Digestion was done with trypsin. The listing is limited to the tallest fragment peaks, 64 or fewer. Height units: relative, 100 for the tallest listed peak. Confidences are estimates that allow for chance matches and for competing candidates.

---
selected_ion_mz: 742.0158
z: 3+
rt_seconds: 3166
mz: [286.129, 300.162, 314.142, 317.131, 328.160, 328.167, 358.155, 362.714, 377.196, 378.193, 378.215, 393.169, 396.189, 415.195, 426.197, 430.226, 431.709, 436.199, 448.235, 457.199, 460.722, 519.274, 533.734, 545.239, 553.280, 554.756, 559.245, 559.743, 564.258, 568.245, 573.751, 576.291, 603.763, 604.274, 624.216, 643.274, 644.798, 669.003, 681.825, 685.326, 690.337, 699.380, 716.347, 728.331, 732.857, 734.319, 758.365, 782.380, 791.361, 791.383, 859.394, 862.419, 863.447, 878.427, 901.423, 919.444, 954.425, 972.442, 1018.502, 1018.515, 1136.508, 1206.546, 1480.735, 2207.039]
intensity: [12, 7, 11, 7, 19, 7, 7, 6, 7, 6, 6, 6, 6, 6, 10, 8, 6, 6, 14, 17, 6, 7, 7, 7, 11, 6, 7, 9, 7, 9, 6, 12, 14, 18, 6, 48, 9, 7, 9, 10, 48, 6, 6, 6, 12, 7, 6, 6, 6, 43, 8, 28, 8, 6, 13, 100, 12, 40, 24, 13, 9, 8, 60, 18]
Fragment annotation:
377.196: y3
448.235: y4
519.274: y5
576.291: y6
690.337: y7
791.383: y8
396.189: y8 2+
862.419: y9
431.709: y9 2+
919.444: y10
1018.515: y11
328.160: b4
457.199: b5
643.274: b6
972.442: b9
1206.546: b11
430.226: y4-H2O
901.423: y10-H2O
782.380: y16-H2O 2+
954.425: b9-H2O
300.162: a4
314.142: internal NGAA
415.195: internal WLD
Matches: {"AAGQEWLDTYAVGATNGAATEK": "99%"}
Modifications: none
Share of listed intensity explained: 54%
Cleavages seen: 13 of 21
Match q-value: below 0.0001
Order taken from the database: A1-Q4, L7-T9, Y10-A11, T20-K22